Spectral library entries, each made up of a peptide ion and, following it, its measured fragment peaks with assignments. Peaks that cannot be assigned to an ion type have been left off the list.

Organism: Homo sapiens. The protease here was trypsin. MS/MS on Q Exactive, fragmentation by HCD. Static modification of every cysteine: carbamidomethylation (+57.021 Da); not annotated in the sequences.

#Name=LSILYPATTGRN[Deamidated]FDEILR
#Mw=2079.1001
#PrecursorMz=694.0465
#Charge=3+
Product m/z	RA	Ion
136.08	194	immonium Y
141.10	26	int(PA-CO)
169.10	28	int(PA)
173.13	137	a2
175.12	162	y1
183.11	39	b2-H2O
199.18	68	int(IL-CO)
201.12	233	b2
227.18	76	int(IL)
249.16	58	int(LY-CO)
277.16	54	int(LY)
296.20	391	b3-H2O
314.21	243	b3
390.24	27	int(ILY)
399.30	45	a4
401.29	55	y3
427.29	38	b4
477.27	48	int(SILY)
530.33	315	y4
645.36	49	y5
661.84	37	y11(2+)
697.35	57	y12(2+)
737.37	61	y13-NH3(2+)
745.88	999	y13(2+)
792.42	292	y6
818.41	34	y14-H2O(2+)
818.91	39	y14-NH3(2+)
827.41	557	y14(2+)
883.96	359	y15(2+)
889.44	40	y7-H2O
907.45	40	y7
940.50	122	y16(2+)
975.50	61	y17-NH3(2+)
984.02	109	y17(2+)
Reliability: 0.99